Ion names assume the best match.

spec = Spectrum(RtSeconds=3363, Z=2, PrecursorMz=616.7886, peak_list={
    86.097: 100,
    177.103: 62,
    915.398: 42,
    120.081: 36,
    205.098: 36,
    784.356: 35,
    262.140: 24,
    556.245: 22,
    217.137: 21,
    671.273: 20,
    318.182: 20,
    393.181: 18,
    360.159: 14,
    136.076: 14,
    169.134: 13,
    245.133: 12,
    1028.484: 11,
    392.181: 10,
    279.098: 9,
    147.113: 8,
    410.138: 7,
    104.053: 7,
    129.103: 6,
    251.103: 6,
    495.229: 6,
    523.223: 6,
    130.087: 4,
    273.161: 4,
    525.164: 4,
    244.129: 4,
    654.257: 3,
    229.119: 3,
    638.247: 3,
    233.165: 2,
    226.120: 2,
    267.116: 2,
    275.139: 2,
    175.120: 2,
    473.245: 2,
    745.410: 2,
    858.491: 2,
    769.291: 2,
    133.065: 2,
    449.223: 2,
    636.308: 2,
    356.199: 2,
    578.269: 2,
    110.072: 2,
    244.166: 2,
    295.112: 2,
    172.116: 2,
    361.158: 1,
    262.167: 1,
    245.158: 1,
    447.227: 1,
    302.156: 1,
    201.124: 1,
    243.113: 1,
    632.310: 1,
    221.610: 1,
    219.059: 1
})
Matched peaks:
mz,ion
147.113,y1
262.140,y2
393.181,y3
556.245,y4
671.273,y5
784.356,y6
915.398,y7
1028.484,y8
205.098,b2
318.182,b3
449.223,b4
129.103,y1-H2O
130.087,y1-NH3
244.129,y2-H2O
177.103,a2
201.124,int LD-CO
217.137,int IM-CO
229.119,int LD
245.133,int IM
251.103,int DY-CO
267.116,int YM-CO
279.098,int DY
295.112,int YM
360.159,int MLD
392.181,int LDY
410.138,int DYM
473.245,int IMLD
523.223,int MLDY
525.164,int DYMD
86.097,L/I immonium
104.053,M immonium
120.081,F immonium
136.076,Y immonium
What it could be:
  GFIMLDYMDK, 99%
Modifications: none
Molecular formula: C56H85N11O16S2
Mass error: +0.8 ppm
Matched intensity: 90%
Backbone bonds with an ion: 8 of 9
Protein match: Dehydrogenase FUB6 (FUG_LOCUS211466, A0A2H3GU77)
Location: 288-297
Species: Gibberella zeae
Measured neutral mass: 1231.563 Da
Stretches of unproven order: G1-F2

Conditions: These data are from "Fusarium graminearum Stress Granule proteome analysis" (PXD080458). The analysed material came from Fusarium graminearum. Experimental condition: extract: stress granule-enriched fraction. Protease used: trypsin. The measurements were made on Q Exactive.